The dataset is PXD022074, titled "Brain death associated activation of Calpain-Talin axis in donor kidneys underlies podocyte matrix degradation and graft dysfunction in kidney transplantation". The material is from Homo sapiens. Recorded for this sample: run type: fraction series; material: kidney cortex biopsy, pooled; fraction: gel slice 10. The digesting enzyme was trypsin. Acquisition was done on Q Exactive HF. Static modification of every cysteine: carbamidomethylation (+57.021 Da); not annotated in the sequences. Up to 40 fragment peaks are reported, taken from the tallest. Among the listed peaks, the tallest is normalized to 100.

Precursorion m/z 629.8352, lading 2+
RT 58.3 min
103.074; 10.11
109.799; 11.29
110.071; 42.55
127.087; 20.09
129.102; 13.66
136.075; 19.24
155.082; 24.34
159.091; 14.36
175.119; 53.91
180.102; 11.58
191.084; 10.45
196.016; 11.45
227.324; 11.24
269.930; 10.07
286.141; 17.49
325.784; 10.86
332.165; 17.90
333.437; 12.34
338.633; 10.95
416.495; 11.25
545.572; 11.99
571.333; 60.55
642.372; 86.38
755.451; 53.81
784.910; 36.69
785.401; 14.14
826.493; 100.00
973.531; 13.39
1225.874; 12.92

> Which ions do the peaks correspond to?
175.119 = y1, 571.333 = y4, 642.372 = y5, 755.451 = y6, 826.493 = y7, 973.531 = y8, 286.141 = b3, 332.165 = int. IM[Oxidation]A, 159.091 = immonium W

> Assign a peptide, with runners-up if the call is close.
GDIM[Oxidation]AIAPWIR
Estimated probability: 99%